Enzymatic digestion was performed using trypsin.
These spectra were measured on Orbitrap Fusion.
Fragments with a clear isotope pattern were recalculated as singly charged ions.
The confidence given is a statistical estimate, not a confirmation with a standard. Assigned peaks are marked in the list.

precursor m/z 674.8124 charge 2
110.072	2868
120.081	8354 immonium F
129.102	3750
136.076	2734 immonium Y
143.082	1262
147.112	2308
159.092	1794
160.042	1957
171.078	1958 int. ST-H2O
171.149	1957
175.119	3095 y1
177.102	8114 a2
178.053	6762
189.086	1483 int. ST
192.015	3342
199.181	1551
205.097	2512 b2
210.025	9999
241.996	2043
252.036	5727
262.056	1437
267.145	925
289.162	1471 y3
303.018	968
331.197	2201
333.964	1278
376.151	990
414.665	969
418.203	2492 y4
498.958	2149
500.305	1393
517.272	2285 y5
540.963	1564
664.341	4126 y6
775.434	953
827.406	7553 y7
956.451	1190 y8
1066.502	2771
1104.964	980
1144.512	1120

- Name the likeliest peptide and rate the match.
  GFSTEYFVEGGR
How sure: high